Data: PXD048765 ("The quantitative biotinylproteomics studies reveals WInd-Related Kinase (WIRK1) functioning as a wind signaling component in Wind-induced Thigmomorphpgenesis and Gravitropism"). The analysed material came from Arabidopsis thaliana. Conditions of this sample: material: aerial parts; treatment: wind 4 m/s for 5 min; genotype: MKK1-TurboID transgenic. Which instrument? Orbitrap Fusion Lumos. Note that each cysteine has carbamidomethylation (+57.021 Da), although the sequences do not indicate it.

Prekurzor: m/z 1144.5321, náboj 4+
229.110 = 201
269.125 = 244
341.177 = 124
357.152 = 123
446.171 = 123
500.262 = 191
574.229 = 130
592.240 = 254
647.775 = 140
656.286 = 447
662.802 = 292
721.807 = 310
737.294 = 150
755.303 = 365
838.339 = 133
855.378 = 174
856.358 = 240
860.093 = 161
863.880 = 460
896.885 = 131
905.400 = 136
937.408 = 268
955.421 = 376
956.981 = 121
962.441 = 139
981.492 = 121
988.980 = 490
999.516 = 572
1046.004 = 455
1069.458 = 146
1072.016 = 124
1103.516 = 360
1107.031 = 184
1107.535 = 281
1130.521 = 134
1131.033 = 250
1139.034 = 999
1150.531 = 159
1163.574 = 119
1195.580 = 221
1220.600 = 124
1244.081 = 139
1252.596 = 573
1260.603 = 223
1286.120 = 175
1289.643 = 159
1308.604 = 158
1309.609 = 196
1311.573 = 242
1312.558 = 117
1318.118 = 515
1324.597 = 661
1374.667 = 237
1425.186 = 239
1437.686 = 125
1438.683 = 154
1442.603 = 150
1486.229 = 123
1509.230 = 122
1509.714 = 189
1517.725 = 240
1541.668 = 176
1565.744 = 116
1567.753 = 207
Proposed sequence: M[+15.9949]GGTTQYTVNNQMVNATLMNIADNPTNVQLPGM[+15.9949]YNKEENAR, firm
Mass error: +1.3 ppm
Explained intensity: 69%
Bond coverage: 21 of 40
From protein: Ribulose bisphosphate carboxylase/oxygenase activase, chloroplastic (RCA, P10896)
Position in protein: 237-277
Precursor neutral mass: 4574.099 Da
Annotated peaks: NNQ internal at 357.152 | b5-H2O+ at 446.171 | b6-H2O+ at 574.229 | b6+ at 592.240 | y11++ at 662.802 | b7-H2O+ at 737.294 | b7+ at 755.303 | b8-H2O+ at 838.339 | b8+ at 856.358 | b9-H2O+ at 937.408 | b9+ at 955.421 | y17-CH4SO++ at 956.981 | y17++ at 988.980 | y18++ at 1046.004 | b10+ at 1069.458 | y19++ at 1103.516 | y20-CH4SO++ at 1107.031 | y20-CH4SO++ isotope at 1107.535 | y20-NH3++ at 1130.521 | y20-NH3++ isotope at 1131.033 | y20++ at 1139.034 | y21-CH4SO++ at 1163.574 | y21++ at 1195.580 | y22-CH4SO++ at 1220.600 | y22-NH3++ at 1244.081 | y22++ at 1252.596 | y11-CH4SO+ at 1260.603 | y23-CH4SO++ at 1286.120 | y23-NH3++ at 1309.609 | b12+ at 1311.573 | b12+ isotope at 1312.558 | y23++ at 1318.118 | y11+ at 1324.597 | y24++ at 1374.667 | y25++ at 1425.186 | y12+ at 1437.686 | y38+++ at 1438.683 | b13+ at 1442.603 | y27++ at 1517.725 | b14+ at 1541.668 | y13+ at 1565.744